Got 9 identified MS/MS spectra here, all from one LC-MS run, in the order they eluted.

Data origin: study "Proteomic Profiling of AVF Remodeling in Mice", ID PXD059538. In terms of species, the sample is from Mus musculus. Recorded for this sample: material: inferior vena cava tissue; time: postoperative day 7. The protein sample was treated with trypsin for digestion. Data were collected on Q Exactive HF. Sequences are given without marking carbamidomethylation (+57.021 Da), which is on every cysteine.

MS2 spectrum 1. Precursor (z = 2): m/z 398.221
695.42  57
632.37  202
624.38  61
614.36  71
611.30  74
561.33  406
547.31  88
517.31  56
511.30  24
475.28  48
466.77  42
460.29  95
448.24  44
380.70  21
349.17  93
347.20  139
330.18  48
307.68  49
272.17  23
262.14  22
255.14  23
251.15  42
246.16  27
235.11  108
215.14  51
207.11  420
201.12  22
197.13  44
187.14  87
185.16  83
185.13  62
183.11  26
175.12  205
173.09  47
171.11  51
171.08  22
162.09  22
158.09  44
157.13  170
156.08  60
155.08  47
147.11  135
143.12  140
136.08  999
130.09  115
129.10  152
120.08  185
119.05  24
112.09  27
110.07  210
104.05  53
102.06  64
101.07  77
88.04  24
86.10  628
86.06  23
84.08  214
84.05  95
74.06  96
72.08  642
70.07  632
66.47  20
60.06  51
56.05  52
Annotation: 175.12 is y1+, 246.16 is y2+, 347.20 is y3+, 460.29 is y4+, 561.33 is y5+, 632.37 is y6+, 235.11 is b2+, 158.09 is y1-NH3+, 330.18 is y3-NH3+, 272.17 is y5-H2O++, 614.36 is y6-H2O+, 307.68 is y6-H2O++, 207.11 is a2+, 155.08 is internal-AT-H2O, 173.09 is internal-AT, 187.14 is internal-TL-CO, 197.13 is internal-TL-H2O, 215.14 is internal-TL, 74.06 is imm(T), 86.10 is imm(L/I), 112.09 is imm(R-NH3), 136.08 is imm(Y)
Sequence: YATLTAR
Confidence: firm
Next best: none
Molecular formula: C35H58N10O11
Cleavages seen: 6 of 6
Protein's organism: Mus musculus
Precursor neutral mass: 794.427 Da
Order not shown by the fragments: none

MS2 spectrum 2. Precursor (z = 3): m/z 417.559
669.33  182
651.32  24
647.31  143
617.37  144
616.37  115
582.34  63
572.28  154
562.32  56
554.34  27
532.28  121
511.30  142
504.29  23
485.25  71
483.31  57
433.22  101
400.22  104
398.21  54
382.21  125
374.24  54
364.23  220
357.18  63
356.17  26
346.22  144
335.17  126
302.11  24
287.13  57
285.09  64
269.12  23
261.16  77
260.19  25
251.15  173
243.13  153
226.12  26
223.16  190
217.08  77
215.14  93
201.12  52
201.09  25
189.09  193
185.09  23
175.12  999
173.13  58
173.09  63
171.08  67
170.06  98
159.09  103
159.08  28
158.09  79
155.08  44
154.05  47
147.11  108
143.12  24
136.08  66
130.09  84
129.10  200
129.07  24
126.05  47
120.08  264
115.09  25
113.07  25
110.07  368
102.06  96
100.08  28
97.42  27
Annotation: 147.11 is y1+, 261.16 is y2+, 398.21 is y3+, 485.25 is y4+, 572.28 is y5+, 669.33 is y6+, 335.17 is y6++, 251.15 is b2+, 364.23 is b3+, 511.30 is b4+, 582.34 is b5+, 129.10 is y1-H2O+, 130.09 is y1-NH3+, 651.32 is y6-H2O+, 346.22 is b3-H2O+, 223.16 is a2+, 483.31 is a4+, 554.34 is a5+, 110.07 is imm(H), 120.08 is imm(F)
Sequence: HIIFAPSSHNK
Confidence: firm
Next best: none
Molecular formula: C57H87N17O15
Cleavages seen: 9 of 10
Protein's organism: Mus musculus
Precursor neutral mass: 1249.655 Da
Order not shown by the fragments: H1-I2

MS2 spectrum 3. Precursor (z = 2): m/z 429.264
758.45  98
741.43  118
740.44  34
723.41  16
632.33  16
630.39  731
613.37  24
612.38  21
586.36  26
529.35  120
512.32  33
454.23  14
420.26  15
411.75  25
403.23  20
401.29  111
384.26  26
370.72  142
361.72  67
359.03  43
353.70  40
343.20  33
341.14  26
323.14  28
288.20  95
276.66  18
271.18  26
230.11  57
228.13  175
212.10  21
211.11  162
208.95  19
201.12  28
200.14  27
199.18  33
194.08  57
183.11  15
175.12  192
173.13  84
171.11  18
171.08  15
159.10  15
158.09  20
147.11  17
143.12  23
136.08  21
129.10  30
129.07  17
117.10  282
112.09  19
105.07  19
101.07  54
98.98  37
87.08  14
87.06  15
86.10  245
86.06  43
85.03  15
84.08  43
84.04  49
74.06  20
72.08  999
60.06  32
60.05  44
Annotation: 175.12 is y1+, 288.20 is y2+, 401.29 is y3+, 529.35 is y4+, 630.39 is y5+, 758.45 is y6+, 228.13 is b2+, 158.09 is y1-NH3+, 271.18 is y2-NH3+, 384.26 is y3-NH3+, 512.32 is y4-NH3+, 612.38 is y5-H2O+, 613.37 is y5-NH3+, 740.44 is y6-H2O+, 741.43 is y6-NH3+, 370.72 is y6-H2O++, 211.11 is b2-NH3+, 200.14 is a2+, 420.26 is prec-H2O++, 212.10 is internal-QT-H2O, 230.11 is internal-QT, 343.20 is internal-TQL, 72.08 is imm(V), 74.06 is imm(T), 84.04 is imm(Q-NH3), 86.10 is imm(L/I), 101.07 is imm(Q), 112.09 is imm(R-NH3)
Sequence: VQTQLLR
Confidence: firm
Next best: none
Molecular formula: C37H68N12O11
Cleavages seen: 6 of 6
Protein's organism: Mus musculus
Precursor neutral mass: 856.513 Da
Order not shown by the fragments: none

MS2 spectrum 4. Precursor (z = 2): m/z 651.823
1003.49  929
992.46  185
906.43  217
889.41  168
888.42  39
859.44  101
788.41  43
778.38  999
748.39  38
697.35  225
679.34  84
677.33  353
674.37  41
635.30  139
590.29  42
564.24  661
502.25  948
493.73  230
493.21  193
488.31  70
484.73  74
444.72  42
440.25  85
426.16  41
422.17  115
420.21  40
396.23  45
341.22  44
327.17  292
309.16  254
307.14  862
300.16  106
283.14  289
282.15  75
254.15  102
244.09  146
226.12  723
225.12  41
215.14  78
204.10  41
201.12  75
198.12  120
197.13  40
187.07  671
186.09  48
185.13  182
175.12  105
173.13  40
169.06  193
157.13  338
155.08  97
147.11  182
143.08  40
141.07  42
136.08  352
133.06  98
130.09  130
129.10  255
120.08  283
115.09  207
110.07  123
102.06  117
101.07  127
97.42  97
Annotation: 147.11 is y1+, 307.14 is y2+, 422.17 is y3+, 493.21 is y4+, 564.24 is y5+, 677.33 is y6+, 778.38 is y7+, 906.43 is y8+, 1003.49 is y9+, 502.25 is y9++, 187.07 is b2+, 300.16 is b3+, 129.10 is y1-H2O+, 130.09 is y1-NH3+, 888.42 is y8-H2O+, 889.41 is y8-NH3+, 444.72 is y8-H2O++, 493.73 is y9-NH3++, 169.06 is b2-H2O+, 282.15 is b3-H2O+, 102.06 is a1+, 115.09 is internal-AA-CO, 143.08 is internal-AA, 157.13 is internal-IA-CO, 185.13 is internal-IA, 197.13 is internal-TI-H2O, 198.12 is internal-PQ-CO, 215.14 is internal-TI, 226.12 is internal-PQ, 309.16 is internal-PQT-H2O, 327.17 is internal-PQT, 396.23 is internal-GLPQ, 440.25 is internal-LPQT, 101.07 is imm(Q)
Sequence: EGLPQTIAADCK
Confidence: firm
Next best: none
Molecular formula: C54H91N15O20S
Cleavages seen: 10 of 11
Protein's organism: Mus musculus
Precursor neutral mass: 1301.631 Da
Order not shown by the fragments: E1-G2

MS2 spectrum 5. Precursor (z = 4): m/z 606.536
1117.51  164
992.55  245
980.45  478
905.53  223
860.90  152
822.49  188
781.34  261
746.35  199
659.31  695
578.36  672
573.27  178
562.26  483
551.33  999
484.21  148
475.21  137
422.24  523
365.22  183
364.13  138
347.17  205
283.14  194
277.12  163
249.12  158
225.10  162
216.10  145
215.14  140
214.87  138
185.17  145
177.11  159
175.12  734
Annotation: 175.12 is y1+, 347.17 is y3+, 562.26 is y5+, 659.31 is y6+, 746.35 is y7+, 980.45 is y9+, 1117.51 is y10+, 216.10 is b2+, 573.27 is b6+, 484.21 is b5-H2O+, 225.10 is internal-HS
Sequence: TNTGQALQYLSEHSFSPSQGDR
Confidence: good
Next best: none
Molecular formula: C102H155N31O38
Cleavages seen: 9 of 21
Protein's organism: Mus musculus
Precursor neutral mass: 2422.115 Da
Order not shown by the fragments: T1-N2, T3-A6, L7-E12, S14-F15, S18-Q19, G20-D21

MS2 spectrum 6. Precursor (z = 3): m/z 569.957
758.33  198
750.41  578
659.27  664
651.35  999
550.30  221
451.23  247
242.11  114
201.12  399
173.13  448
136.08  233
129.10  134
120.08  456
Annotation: 451.23 is y3+, 550.30 is y4+, 651.35 is y5+, 750.41 is y6+, 201.12 is b2+, 173.13 is a2+, 659.27 is internal-PPEGYD, 120.08 is imm(F), 136.08 is imm(Y)
Sequence: VTPPEGYDVVTVFRE
Confidence: good
Next best: none
Molecular formula: C78H118N18O25
Cleavages seen: 5 of 14
Protein's organism: Mus musculus
Precursor neutral mass: 1706.849 Da
Order not shown by the fragments: V1-T2, P3-V9, F13-E15

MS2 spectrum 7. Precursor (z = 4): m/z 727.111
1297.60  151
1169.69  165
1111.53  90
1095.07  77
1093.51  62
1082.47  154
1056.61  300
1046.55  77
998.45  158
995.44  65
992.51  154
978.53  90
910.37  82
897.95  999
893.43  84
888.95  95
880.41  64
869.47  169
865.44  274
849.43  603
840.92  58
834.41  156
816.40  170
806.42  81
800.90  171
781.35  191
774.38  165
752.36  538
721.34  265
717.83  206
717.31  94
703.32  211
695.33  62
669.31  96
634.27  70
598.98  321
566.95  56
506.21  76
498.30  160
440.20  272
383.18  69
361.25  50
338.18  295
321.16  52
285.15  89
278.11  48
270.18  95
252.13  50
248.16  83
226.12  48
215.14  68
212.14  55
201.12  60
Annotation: 248.16 is y2+, 361.25 is y3+, 498.30 is y4+, 869.47 is y7+, 800.90 is y13++, 849.43 is y14++, 897.95 is y15++, 598.98 is y15+++, 1046.55 is y18++, 1095.07 is y19++, 278.11 is b3+, 717.31 is b8+, 998.45 is b11+, 1111.53 is b12+, 840.92 is y14-NH3++, 888.95 is y15-H2O++, 1093.51 is b12-H2O+, 252.13 is internal-PGP, 383.18 is internal-PGPM, 440.20 is internal-PGPMG
Sequence: GGYPGPMGPPSIPPSFRPEDELEHLTK
Confidence: good
Next best: none
Molecular formula: C131H197N33O40S
Cleavages seen: 11 of 26
Protein's organism: Mus musculus
Precursor neutral mass: 2904.415 Da
Order not shown by the fragments: G1-Y3, P4-G8, P10-S11, S15-D20, E21-E23, T26-K27

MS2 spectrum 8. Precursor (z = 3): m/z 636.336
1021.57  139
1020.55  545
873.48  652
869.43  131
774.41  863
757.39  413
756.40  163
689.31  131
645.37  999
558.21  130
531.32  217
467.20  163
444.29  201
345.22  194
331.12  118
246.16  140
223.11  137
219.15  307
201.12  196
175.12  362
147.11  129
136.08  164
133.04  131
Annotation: 175.12 is y1+, 246.16 is y2+, 345.22 is y3+, 444.29 is y4+, 531.32 is y5+, 645.37 is y6+, 774.41 is y7+, 873.48 is y8+, 1020.55 is y9+, 689.31 is b7+, 756.40 is y7-H2O+, 757.39 is y7-NH3+, 558.21 is b6-H2O+, 869.43 is b9-H2O+
Sequence: SGTSQDIVVFVENSVVAR
Confidence: firm
Next best: none
Molecular formula: C82H135N23O29
Cleavages seen: 10 of 17
Protein's organism: Mus musculus
Precursor neutral mass: 1905.986 Da
Order not shown by the fragments: S1-I7

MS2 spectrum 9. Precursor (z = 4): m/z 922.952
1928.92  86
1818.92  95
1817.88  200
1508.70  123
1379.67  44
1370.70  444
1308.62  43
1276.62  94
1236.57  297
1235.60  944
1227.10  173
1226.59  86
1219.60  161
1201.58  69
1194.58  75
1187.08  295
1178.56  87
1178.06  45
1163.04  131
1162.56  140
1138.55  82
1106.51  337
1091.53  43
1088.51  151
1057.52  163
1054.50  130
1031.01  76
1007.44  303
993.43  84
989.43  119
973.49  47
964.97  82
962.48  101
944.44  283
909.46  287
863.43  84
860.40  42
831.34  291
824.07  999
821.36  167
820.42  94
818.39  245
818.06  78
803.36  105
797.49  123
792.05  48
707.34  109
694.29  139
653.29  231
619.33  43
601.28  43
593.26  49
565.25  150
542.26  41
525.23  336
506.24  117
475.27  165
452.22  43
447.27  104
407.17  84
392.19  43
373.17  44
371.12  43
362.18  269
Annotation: 565.25 is y5+, 694.29 is y6+, 831.34 is y7+, 944.44 is y8+, 1057.52 is y9+, 1194.58 is y10+, 1308.62 is y11+, 1379.67 is y12+, 1508.70 is y13+, 1817.88 is y16+, 909.46 is y16++, 973.49 is y17++, 1031.01 is y18++, 1138.55 is y20++, 1187.08 is y21++, 1235.60 is y22++, 824.07 is y22+++, 373.17 is b4+, 601.28 is b6+, 821.36 is b8+, 1007.44 is b9+, 1106.51 is b10+, 1219.60 is b11+, 407.17 is y7-H2O++, 1928.92 is y17-NH3+, 964.97 is y17-NH3++, 1178.06 is y21-H2O++, 1178.56 is y21-NH3++, 1226.59 is y22-H2O++, 1227.10 is y22-NH3++, 803.36 is b8-H2O+, 989.43 is b9-H2O+, 1088.51 is b10-H2O+, 1201.58 is b11-H2O+, 506.24 is internal-VGYW, 525.23 is internal-PPSQD, 653.29 is internal-PPSQDQ
Sequence: LDGSEVGYWVLPPSQDQPLVEANHLLHESDTDK
Confidence: firm
Next best: none
Molecular formula: C163H246N42O56
Cleavages seen: 20 of 32
Protein's organism: Mus musculus
Precursor neutral mass: 3687.779 Da
Order not shown by the fragments: L1-S4, E5-V6, G7-Y8, S14-Q15, P18-V20, S29-K33